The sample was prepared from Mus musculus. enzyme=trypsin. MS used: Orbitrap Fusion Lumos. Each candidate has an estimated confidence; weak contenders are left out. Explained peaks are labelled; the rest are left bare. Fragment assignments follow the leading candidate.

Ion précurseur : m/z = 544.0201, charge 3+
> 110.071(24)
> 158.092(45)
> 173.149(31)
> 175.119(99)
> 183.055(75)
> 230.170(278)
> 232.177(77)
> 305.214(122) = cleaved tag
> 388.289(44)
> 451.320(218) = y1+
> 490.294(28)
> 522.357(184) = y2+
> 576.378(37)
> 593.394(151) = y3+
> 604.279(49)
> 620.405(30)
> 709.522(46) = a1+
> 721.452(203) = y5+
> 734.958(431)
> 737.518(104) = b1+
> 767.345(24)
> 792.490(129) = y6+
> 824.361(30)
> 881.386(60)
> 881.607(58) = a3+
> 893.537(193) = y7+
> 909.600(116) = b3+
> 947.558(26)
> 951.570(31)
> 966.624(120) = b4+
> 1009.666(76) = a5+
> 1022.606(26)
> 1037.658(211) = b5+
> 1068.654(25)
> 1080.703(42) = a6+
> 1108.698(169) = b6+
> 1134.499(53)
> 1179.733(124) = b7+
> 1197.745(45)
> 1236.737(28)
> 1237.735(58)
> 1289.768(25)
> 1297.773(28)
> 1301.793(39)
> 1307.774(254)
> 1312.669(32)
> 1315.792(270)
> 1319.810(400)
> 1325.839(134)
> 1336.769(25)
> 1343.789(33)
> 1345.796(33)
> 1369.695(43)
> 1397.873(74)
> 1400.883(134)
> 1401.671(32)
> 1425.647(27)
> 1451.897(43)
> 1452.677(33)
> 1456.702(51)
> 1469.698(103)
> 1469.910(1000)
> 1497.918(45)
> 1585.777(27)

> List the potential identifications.
(tmtpro)-K(tmtpro)TAGAAAK(tmtpro) [98%]